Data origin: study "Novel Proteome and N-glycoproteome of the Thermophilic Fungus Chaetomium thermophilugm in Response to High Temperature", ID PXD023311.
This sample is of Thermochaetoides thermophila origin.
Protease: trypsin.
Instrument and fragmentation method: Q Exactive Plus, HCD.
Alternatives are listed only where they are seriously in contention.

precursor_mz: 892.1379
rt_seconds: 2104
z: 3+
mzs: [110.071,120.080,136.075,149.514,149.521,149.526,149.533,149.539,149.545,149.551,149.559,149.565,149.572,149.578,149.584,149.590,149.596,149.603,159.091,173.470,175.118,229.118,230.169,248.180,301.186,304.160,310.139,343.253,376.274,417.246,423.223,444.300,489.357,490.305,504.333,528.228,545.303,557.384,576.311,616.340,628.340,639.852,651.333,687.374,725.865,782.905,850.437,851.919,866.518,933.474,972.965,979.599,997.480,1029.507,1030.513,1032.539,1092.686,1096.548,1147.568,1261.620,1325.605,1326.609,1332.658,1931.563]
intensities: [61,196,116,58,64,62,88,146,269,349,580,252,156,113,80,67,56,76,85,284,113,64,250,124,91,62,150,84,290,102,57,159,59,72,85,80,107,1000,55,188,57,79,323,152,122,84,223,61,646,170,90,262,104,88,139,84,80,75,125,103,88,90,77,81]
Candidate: (tmt)-TLLPPDILDAANDVM(ox)YAAQLER
Match confidence: secure
Molecular formula: C115[13C]4H193N28[15N]O38S | Precursor error: +1.2 ppm | Intensity explained: 50% | Backbone bonds with an ion: 15 of 21 | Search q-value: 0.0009 | Neutral mass: 2673.392 Da | Residues the ladder does not order: T1-L2, P4-D6, D9-A11, N12-D13
Labelled peaks: imm(Y) at 136.075; y1 at 175.118; tag ion at 230.169; y2 at 304.160; internal-PPD at 310.139; y3 at 417.246; internal-LPPD at 423.223; b2 at 444.300; y4 at 545.303; b3 at 557.384; y5 at 616.340; internal-PPDILD at 651.333; y6 at 687.374; y7 at 850.437; b6 at 866.518; y8-CH4SO at 933.474; b7 at 979.599; y8 at 997.480; y9-CH4SO at 1032.539; b8 at 1092.686; y9 at 1096.548; y10-CH4SO at 1147.568; y11-CH4SO at 1261.620; y11 at 1325.605; y11 iso1 at 1326.609; y12-CH4SO at 1332.658